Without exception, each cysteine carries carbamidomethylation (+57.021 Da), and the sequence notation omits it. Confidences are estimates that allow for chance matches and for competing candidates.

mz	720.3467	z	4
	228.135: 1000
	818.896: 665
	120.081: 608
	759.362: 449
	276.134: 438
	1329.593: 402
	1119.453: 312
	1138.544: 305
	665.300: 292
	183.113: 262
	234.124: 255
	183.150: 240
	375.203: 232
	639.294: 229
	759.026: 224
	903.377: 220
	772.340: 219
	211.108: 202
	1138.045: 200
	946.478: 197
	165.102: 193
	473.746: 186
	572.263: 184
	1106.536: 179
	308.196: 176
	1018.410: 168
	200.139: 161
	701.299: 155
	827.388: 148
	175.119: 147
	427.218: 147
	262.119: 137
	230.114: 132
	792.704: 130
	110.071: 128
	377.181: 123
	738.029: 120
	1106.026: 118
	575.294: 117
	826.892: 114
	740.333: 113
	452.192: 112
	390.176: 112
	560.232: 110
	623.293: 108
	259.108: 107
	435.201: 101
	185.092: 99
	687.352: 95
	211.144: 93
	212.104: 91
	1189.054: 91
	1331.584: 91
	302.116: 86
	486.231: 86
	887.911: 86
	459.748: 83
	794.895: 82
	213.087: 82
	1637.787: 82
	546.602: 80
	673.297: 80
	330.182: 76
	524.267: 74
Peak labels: y1 = 175.119; y3 = 435.201; y4 = 572.263; y5 = 701.299; y6 = 772.340; y7 = 903.377; y7^2+ = 452.192; y8 = 1018.410; y9 = 1119.453; y9^2+ = 560.232; y11 = 1329.593; y11^2+ = 665.300; y14^2+ = 818.896; y20^2+ = 1138.045; y20^3+ = 759.026; y21^3+ = 792.704; b2 = 228.135; b3 = 375.203; b2-NH3 = 211.108; b4-NH3 = 486.231; a2 = 200.139; int(PI-CO) = 183.150; int(PI) = 211.144; int(QT-H2O) = 212.104; int(QT) = 230.114; int(NF-CO) = 234.124; int(NF) = 262.119; int(FQ) = 276.134; int(PGM(+15.99)) = 302.116; int(PPI) = 308.196; int(FQT) = 377.181; int(NFQ) = 390.176; int(PITD) = 427.218; int(PGM(+15.99)LSH) = 639.294; imm(H) = 110.071; imm(F) = 120.081; y20^3+ isotope = 759.362; y20^2+ isotope = 1138.544
Leading candidate: INFQTPGM(+15.99)LSHPPIPITDMAEHMER
Confidence: 0.98
PTMs: oxidation on M8
Formula: C125H196N34O38S3
Theoretical neutral mass: 2877.3612 Da
Mass error: -1.2 ppm
Share of listed intensity explained: 75%
Bonds covered: 14 of 24
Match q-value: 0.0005
Precursor neutral mass: 2877.358 Da
Order not shown by the fragments: I1-N2, P6-H11, P12-I14, P15-I16, M23-E24

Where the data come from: Species in the dataset: Mus musculus and Rattus norvegicus. Recorded for this sample: genotype: T178B knockdown (shRNA); treatment: affinity purification with anti-PTPRS; method: Q Exactive HF-X, HCD top25. The protein sample was treated with trypsin for digestion.